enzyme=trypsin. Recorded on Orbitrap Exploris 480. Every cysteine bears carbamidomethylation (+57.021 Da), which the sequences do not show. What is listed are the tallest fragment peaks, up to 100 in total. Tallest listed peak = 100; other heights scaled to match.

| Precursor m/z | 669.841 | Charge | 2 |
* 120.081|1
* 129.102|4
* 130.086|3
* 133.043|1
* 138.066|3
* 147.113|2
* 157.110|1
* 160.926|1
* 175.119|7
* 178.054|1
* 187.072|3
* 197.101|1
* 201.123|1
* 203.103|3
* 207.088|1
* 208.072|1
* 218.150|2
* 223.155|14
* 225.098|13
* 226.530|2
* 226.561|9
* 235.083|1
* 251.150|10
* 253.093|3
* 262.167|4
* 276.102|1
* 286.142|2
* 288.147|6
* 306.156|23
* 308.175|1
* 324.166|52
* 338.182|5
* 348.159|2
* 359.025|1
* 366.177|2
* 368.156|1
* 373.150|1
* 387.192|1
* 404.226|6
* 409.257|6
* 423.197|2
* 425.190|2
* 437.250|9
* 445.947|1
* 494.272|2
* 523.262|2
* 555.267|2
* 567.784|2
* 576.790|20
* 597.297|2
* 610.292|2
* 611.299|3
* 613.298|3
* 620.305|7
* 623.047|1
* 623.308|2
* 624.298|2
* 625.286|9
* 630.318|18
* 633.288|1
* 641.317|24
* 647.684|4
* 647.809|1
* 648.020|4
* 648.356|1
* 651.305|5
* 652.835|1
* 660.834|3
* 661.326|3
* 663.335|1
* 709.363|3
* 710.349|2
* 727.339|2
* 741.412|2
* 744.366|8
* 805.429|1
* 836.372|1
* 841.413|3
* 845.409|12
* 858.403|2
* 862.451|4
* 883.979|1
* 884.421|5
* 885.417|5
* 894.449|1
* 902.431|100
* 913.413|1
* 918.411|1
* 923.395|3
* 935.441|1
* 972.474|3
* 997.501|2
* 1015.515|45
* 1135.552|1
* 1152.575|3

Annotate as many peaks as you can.
902.43 is y8; 324.17 is b3; 1015.52 is y9; 306.16 is b3-H2O; 576.79 is y10²⁺; 630.32 is y5; 223.16 is internal HI-CO; 225.10 is internal SH; 845.41 is y7; 251.15 is internal HI; 437.25 is b4; 744.37 is y6; 175.12 is y1; 620.31 is y11²⁺; 409.26 is a4; 404.23 is y3; 885.42 is y8-H2O 13C; 338.18 is internal SHI; 884.42 is y8-H2O; 611.30 is y11-H2O²⁺; 709.36 is b7; 1152.58 is y10; 661.33 is precursor-NH3²⁺; 660.83 is precursor-H2O²⁺; 613.30 is y5-NH3; 997.50 is y9-H2O; 727.34 is y6-NH3; 567.78 is y10-H2O²⁺; 494.27 is b5; 1135.55 is y10-NH3; 197.10 is internal SH-CO; 207.09 is internal SH-H2O

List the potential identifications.
VSHIGTNPETQR, 99%